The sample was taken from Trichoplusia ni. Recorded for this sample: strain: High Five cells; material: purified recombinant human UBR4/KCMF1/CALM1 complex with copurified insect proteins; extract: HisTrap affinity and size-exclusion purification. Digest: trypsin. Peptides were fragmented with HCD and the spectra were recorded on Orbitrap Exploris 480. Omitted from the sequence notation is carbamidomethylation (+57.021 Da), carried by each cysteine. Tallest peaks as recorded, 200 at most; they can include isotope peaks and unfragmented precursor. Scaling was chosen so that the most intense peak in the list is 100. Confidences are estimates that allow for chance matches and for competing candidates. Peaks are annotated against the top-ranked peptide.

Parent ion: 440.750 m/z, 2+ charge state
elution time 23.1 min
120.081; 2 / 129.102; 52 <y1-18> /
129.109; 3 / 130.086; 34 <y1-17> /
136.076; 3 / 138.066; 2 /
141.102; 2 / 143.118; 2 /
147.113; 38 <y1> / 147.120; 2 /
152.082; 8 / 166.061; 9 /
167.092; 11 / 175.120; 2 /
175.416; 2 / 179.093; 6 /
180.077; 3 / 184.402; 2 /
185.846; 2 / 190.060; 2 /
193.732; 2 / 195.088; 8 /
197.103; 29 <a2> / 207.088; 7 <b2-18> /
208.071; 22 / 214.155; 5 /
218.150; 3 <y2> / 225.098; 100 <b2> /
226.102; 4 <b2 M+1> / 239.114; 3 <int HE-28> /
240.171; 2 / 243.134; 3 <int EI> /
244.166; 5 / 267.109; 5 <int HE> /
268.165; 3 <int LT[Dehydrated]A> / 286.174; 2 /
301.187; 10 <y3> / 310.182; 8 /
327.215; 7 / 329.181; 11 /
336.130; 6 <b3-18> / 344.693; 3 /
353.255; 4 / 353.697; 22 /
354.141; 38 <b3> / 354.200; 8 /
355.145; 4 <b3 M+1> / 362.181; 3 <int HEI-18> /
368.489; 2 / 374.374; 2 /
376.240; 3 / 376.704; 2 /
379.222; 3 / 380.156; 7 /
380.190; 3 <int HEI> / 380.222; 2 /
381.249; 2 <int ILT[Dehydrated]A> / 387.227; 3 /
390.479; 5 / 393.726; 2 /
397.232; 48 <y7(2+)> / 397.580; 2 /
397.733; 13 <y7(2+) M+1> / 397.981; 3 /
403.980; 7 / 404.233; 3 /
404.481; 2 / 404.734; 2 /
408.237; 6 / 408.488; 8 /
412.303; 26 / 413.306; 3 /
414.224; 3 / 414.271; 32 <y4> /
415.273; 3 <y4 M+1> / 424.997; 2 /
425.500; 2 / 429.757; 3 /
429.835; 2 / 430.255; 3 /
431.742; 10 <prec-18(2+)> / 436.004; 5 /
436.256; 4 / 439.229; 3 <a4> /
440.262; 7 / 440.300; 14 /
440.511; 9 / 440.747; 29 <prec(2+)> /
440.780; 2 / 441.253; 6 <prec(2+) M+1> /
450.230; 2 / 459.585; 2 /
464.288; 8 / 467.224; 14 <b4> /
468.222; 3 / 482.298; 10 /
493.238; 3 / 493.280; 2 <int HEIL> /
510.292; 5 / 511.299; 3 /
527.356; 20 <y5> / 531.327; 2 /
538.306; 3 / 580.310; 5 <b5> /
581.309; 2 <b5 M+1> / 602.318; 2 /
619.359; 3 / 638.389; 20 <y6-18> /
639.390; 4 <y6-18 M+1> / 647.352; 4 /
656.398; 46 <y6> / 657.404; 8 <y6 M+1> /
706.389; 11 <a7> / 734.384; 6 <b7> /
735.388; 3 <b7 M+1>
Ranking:
1) SHEILT[Dehydrated]AK, probability 90%
PTMs: dehydration on T6
Bonds covered: 7 of 7
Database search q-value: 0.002
Protein's organism: Trichoplusia ni
Observed mass: 879.485 Da